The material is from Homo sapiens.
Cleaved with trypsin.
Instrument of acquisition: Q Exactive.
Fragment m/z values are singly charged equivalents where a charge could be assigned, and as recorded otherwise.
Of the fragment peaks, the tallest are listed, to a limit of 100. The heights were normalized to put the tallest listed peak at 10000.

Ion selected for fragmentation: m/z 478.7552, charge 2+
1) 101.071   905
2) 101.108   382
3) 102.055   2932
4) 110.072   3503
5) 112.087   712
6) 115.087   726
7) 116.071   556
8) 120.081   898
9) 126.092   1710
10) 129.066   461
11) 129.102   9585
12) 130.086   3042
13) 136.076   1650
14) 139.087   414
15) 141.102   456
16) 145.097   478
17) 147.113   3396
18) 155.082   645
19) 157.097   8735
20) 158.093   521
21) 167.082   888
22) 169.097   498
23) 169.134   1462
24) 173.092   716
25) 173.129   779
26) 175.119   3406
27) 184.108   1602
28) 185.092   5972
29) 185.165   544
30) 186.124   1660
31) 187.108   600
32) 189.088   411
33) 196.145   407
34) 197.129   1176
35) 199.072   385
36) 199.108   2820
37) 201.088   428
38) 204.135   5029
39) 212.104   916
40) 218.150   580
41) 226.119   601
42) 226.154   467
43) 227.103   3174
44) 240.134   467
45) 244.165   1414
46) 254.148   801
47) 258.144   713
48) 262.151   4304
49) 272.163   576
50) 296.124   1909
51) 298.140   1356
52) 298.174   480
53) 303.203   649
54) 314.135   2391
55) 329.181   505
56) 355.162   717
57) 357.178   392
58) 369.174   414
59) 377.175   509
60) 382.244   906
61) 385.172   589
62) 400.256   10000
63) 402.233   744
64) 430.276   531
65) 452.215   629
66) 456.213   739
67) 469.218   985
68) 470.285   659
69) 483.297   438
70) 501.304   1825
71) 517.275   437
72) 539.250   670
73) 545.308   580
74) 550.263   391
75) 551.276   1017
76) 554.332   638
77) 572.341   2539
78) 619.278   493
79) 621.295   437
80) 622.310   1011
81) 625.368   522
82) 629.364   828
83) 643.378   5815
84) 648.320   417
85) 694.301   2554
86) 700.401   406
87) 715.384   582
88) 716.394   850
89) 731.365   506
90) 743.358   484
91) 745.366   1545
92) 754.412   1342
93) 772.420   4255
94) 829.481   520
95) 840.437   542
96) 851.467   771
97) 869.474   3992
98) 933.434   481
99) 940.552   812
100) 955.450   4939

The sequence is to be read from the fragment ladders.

Precursor m/z = 478.7552, charge = 2+, neutral mass = 955.496 Da.

y series, C-terminal residue first, counted from water plus a proton (19.018):
y1 147.113: +128.095 = K
y2 204.135: +57.022 = G
y3 303.203: +99.068 = V
y4 400.256: +97.053 = P
y5 501.304: +101.048 = T
y6 572.341: +71.037 = A
y7 643.378: +71.037 = A
y8 772.420: +129.042 = E
y9 869.474: +97.054 = P
Gap between the last y ion and the whole peptide (MH+): 87.03 = S

b series, N-terminal end first, starting from the mass of a proton (1.007):
b2 185.092: +184.085 = a mass that would fit P + S
b3 314.135: +129.043 = E
b4 385.172: +71.037 = A
b5 456.213: +71.041 = A

Calculated mass 955.497 Da; matched peptide SPEAATPVGK.

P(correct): 0.99
Identified fragments:
101.108	imm(K)
102.055	imm(E)
129.102	y1-H2O
130.086	y1-NH3
145.097	int. AT-CO
147.113	y1
155.082	int. AT-H2O
157.097	a2
167.082	b2-H2O
169.134	int. PV-CO
173.092	int. AT
185.092	b2
186.124	y2-H2O
187.108	y2-NH3
197.129	int. PV
199.108	int. TP
201.088	int. EA
204.135	y2
227.103	int. PE
296.124	b3-H2O
298.140	int. PEA
298.174	int. TPV
303.203	y3
314.135	b3
357.178	a4
369.174	int. PEAA
382.244	y4-H2O
385.172	b4
400.256	y4
456.213	b5
483.297	y5-H2O
501.304	y5
539.250	b6-H2O
554.332	y6-H2O
572.341	y6
625.368	y7-H2O
643.378	y7
754.412	y8-H2O
772.420	y8
851.467	y9-H2O
869.474	y9